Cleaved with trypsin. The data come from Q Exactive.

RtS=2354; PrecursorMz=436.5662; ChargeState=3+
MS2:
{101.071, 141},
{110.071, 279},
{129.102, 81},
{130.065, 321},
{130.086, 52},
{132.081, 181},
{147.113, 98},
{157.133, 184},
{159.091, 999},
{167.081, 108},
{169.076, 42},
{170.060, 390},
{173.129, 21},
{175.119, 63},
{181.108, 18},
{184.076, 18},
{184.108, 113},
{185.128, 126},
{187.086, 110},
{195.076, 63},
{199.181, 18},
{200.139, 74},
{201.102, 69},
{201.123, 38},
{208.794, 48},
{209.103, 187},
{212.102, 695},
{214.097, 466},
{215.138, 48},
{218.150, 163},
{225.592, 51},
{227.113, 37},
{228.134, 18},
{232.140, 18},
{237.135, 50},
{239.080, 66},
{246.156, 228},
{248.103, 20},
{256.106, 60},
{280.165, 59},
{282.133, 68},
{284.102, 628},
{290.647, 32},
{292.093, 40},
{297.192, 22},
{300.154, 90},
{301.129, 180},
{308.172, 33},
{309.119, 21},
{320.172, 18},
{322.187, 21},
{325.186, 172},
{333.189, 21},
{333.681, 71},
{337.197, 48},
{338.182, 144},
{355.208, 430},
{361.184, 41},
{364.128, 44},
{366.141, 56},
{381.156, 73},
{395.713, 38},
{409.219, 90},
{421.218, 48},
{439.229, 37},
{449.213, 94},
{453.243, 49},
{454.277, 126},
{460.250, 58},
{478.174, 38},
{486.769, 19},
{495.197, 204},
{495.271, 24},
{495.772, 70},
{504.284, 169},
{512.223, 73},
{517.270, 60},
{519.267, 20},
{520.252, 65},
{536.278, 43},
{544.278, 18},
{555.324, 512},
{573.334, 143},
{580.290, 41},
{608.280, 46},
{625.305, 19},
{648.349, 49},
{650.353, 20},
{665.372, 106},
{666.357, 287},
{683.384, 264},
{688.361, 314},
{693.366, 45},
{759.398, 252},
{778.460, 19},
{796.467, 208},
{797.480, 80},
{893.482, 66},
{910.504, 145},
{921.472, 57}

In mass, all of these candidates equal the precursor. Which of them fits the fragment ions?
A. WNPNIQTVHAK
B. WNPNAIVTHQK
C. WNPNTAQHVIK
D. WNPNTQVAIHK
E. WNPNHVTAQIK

A = WNPNIQTVHAK. The b and y ion matches total 12 for A, 7 for B, 6 for C, 6 for D and 6 for E.

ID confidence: 99%
Fragment annotation: W immonium 159.091, int NP 212.102, b2-NH3 284.102, y5 555.324, y3 355.208, y6-NH3 666.357, H immonium 110.071, y6 683.384, y7 796.467, b4-NH3 495.197, int HA 209.103, b2 301.129, int PNI 325.186, y9^2 504.284, y2 218.150, y8 910.504, y3-NH3 338.182, Q immonium 101.071, y4 454.277, int NP-CO 184.108, y6-H2O 665.372, y1 147.113, int TVHA 409.219, y1-H2O 129.102, y2-H2O 200.139, b4 512.223, b3-NH3 381.156, y6-NH3^2 333.681, y9-NH3^2 495.772, y8-NH3 893.482, y1-NH3 130.086, int VH 237.135, int PNIQ 453.243, y3-H2O 337.197, b5-NH3 608.280, y2-NH3 201.123, int NPNI 439.229, int VHA 308.172, y6-H2O^2 333.189, y7-H2O 778.460, b5 625.305, int NI 228.134, int HA-CO 181.108